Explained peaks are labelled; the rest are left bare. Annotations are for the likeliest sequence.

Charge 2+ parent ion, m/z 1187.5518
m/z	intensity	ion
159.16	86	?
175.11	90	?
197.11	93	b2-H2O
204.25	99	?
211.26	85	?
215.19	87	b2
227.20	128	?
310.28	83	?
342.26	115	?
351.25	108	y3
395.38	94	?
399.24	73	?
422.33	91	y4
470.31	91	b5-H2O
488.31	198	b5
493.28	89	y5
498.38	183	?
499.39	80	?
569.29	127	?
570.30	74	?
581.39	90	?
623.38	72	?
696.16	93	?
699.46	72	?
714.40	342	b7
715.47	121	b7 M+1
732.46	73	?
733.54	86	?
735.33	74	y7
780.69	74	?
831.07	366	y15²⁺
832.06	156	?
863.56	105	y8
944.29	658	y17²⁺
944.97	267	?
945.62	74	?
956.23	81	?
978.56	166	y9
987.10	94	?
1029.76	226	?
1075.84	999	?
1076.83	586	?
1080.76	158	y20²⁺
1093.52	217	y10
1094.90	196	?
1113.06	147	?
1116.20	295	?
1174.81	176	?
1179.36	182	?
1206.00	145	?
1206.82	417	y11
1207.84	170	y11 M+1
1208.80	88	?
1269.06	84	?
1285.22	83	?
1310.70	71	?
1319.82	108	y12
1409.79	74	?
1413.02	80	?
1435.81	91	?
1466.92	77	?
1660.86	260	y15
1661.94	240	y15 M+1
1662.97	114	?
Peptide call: VDASDPEPEDLIDDQLEAAGFK - secure
Modified residues: none; Elemental formula: C102H156N24O41; Calculated monoisotopic mass: 2373.0860 Da; Precursor mass error: +1.3 ppm; Explained intensity: 40%; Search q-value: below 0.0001; Residues the ladder does not order: V1-D2, A3-D5, P6-E7, P8-D10, L16-E17, G20-K22

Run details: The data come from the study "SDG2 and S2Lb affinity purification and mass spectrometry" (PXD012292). The sample material stems from Arabidopsis thaliana. Peptides were produced with trypsin as the protease. For these measurements the instrument was Orbitrap Fusion. Fragment tolerance: 0.5 m/z.